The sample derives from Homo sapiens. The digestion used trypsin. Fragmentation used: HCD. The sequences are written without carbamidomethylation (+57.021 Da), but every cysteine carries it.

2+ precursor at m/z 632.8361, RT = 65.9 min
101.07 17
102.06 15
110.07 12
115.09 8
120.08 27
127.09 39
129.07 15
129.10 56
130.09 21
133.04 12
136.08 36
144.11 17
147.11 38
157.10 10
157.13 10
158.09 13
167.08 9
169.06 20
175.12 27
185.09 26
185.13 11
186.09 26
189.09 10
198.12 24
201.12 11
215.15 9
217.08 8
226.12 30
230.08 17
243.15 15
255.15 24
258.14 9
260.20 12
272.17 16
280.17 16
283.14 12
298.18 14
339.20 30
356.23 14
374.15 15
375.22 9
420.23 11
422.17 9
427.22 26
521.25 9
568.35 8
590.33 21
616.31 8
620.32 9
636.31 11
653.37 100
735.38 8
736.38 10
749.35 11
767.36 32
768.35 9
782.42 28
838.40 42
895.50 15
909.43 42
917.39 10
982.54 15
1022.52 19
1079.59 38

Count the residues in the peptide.
A total of 12 residues.

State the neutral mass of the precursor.
1263.658 Da, where the mass equals 2 times (m/z − 1.00728).

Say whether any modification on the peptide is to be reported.
Yes, it carries carbamylation on the N-terminus.

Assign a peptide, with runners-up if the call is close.
- (+43.01)-KALAAGGYDVEK (0.85)

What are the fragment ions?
[(102.06, "E immonium"), (129.10, "y1-H2O"), (130.09, "y1-NH3"), (136.08, "Y immonium"), (144.11, "a1"), (147.11, "y1"), (186.09, "int. AGG"), (215.15, "a2"), (226.12, "b2-NH3"), (243.15, "b2"), (258.14, "y2-H2O"), (339.20, "b3-NH3"), (356.23, "b3"), (375.22, "y3"), (749.35, "y7-H2O"), (767.36, "y7"), (838.40, "y8"), (909.43, "y9"), (1022.52, "y10")]

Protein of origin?
Histone H1.5 (H1-5, P16401), residues 67 to 78.

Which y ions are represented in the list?
y1, y3, y7, y8, y9 and y10.

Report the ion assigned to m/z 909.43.
m/z 909.43 is identified as y9, representing the last 9 residues (AAGGYDVEK), charge 1+.